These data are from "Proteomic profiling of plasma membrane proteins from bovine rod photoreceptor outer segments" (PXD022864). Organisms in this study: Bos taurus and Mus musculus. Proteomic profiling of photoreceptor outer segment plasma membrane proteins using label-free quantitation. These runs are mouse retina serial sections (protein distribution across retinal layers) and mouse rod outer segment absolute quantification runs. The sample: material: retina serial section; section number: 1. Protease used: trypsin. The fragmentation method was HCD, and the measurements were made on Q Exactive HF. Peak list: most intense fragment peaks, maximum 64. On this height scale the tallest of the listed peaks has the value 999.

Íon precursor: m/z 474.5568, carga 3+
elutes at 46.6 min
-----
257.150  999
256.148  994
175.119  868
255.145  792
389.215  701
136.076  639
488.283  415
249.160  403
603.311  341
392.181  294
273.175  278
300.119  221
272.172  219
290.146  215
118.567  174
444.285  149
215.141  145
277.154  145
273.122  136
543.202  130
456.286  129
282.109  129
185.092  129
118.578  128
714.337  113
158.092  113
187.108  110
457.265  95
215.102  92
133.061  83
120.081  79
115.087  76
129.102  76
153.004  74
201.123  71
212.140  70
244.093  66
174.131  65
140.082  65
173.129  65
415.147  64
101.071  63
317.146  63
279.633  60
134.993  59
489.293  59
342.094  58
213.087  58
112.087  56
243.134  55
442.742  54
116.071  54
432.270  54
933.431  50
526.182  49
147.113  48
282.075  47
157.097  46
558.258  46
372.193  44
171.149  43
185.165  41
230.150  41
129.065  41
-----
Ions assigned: imm Q 101.07, imm R-NH3 112.09, imm Y 136.08, y1-NH3 158.09, y1 175.12, a2 249.16, y2-NH3 273.12, b2 277.15, int. DPS-H2O 282.11, y2 290.15, int. DPS 300.12, y3-NH3 372.19, y3 389.22, b3 392.18, int. DPSD 415.15, y4 488.28, int. PSDQD 543.20, b5-H2O 558.26, y5 603.31, y6-NH3 714.34, y8 933.43
Top hit: YLDPSDQDVVDR (confidence 99%)
PTMs: none; Mass error: +1.1 ppm; Matched intensity: 46%; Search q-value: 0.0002; Species: Mus musculus